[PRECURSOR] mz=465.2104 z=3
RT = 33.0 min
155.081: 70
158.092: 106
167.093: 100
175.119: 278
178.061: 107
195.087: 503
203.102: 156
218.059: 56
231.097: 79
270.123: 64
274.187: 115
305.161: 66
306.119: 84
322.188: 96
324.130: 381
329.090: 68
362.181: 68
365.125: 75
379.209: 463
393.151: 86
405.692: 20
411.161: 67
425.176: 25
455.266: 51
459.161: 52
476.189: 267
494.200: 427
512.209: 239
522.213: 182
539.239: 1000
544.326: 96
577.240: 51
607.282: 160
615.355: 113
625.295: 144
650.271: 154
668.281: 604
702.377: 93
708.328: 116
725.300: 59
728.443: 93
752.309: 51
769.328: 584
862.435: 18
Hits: {"GHESTITEC(cam)GFR": "confident, 99%"}
Modified residues: carbamidomethylation on C9; Intensity explained: 83%; Bonds covered: 10 of 11; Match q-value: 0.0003; Precursor neutral mass: 1392.609 Da
Annotated peaks: 539.239 [y4+], 668.281 [y5+], 769.328 [y6+], 195.087 [b2+], 379.209 [y3+], 494.200 [b5-H2O+], 324.130 [b3+], 175.119 [y1+], 512.209 [b5+], 522.213 [y4-NH3+], 607.282 [b6-H2O+], 203.102 [TE-CO internal], 650.271 [y5-H2O+], 625.295 [b6+], 708.328 [b7-H2O+], 158.092 [y1-NH3+], 167.093 [a2+], 322.188 [y2+], 393.151 [b4-H2O+], 306.119 [b3-H2O+], 231.097 [TE internal], 365.125 [C(cam)GF internal], 362.181 [y3-NH3+], 411.161 [b4+], 305.161 [y2-NH3+], 270.123 [y4++], 218.059 [C(cam)G internal], 752.309 [y6-NH3+]

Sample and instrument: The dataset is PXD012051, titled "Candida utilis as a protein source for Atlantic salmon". Material from Salmo salar was analysed. The sample: material: blood plasma. The proteins had been digested by trypsin. The measurements were made on Q Exactive.